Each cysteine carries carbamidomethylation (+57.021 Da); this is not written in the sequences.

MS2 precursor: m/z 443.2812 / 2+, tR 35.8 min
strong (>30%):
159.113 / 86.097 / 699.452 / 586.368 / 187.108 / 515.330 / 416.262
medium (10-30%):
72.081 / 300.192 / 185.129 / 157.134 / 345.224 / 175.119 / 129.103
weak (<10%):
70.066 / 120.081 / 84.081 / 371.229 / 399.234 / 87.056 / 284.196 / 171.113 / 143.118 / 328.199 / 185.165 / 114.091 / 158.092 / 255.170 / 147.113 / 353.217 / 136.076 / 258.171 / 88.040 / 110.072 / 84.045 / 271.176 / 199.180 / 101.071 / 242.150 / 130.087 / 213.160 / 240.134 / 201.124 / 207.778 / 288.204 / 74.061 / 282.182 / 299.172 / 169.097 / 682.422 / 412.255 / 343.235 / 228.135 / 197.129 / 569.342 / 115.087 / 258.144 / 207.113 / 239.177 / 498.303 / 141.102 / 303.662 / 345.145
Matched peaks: {"72.081": "Imm-V", "86.097": "Imm-L/I", "143.118": "int. AV-CO", "157.134": "int. LA-CO", "158.092": "y1-NH3", "159.113": "a2", "169.097": "b2-H2O", "171.113": "int. AV", "175.119": "y1", "185.129": "int. LA", "185.165": "int. VL-CO", "187.108": "b2", "213.160": "int. VL", "228.135": "int. VAG", "242.150": "int. AVA", "258.171": "y5²⁺", "271.176": "y2-NH3", "282.182": "b3-H2O", "284.196": "int. VLA", "288.204": "y2", "299.172": "int. AVAG", "300.192": "b3", "328.199": "y3-NH3", "343.235": "a4", "345.224": "y3", "353.217": "b4-H2O", "371.229": "b4", "399.234": "y4-NH3", "416.262": "y4", "498.303": "y5-NH3", "515.330": "y5", "569.342": "y6-NH3", "586.368": "y6", "682.422": "y7-NH3", "699.452": "y7"}
Top hit: SVLAVAGLR (high, 99%)
Monoisotopic mass: 884.5444 Da | Mass error: +3.9 ppm | Matched intensity: 88% | Bond coverage: 7 of 8 | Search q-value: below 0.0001 | Stretches of unproven order: S1-V2

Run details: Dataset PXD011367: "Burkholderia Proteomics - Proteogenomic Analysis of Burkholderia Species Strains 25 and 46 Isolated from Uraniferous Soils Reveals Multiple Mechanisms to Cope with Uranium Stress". Sample species: Burkholderia sp. H5.7(2011). Conditions of this sample: strain: SRS-46; genome: SAMN08567954; material: cells; treatment: uranyl nitrate; dose: 1000 µM uranium; time: 1 day; medium: 4 M medium with 0.04% yeast extract. Protease used: trypsin. The mass spectrometer used for acquisition was Q Exactive.